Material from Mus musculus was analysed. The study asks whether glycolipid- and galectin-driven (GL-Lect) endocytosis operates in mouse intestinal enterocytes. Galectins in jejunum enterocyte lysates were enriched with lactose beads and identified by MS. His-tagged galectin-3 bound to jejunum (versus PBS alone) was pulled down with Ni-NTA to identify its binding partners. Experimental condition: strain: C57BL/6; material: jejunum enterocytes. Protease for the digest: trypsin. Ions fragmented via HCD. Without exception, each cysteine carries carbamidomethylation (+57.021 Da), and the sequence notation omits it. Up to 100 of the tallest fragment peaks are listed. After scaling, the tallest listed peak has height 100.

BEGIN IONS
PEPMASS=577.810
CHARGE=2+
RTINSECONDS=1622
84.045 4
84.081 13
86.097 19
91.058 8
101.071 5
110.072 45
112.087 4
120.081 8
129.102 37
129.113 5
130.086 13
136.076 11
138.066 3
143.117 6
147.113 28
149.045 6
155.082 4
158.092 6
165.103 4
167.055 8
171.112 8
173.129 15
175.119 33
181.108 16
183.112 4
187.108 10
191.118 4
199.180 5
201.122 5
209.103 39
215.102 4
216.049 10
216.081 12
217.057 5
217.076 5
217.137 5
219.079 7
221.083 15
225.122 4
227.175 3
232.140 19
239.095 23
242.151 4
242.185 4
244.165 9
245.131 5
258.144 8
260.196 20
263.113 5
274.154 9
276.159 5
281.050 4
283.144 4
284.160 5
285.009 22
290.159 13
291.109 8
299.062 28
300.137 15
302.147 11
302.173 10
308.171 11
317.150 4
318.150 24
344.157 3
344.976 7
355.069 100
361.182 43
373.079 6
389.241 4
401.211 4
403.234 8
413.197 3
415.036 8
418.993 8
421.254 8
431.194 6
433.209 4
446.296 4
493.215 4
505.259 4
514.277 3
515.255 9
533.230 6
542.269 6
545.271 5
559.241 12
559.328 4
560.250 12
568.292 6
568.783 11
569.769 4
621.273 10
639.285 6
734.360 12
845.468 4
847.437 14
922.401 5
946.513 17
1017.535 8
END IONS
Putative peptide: HAVLIQASCR
How sure: almost certain, 99%
Other candidates: none close
Modified residues: only the fixed ones
Molecular formula: C48H83N17O14S
Monoisotopic mass: 1153.6026 Da
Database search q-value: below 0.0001
Protein match: Molybdenum cofactor biosynthesis protein 1 (Mocs1, Q5RKZ7)
Species: Mus musculus
Peak identities: 84.045: Q-NH3 immonium; 86.097: L/I immonium; 101.071: Q immonium; 110.072: H immonium; 112.087: R-NH3 immonium; 129.113: R immonium; 158.092: y1-NH3; 175.119: y1; 181.108: a2; 209.103: b2; 290.159: b3-H2O; 308.171: b3; 421.254: b4; 493.215: y4; 621.273: y5; 734.360: y6; 847.437: y7; 946.513: y8; 1017.535: y9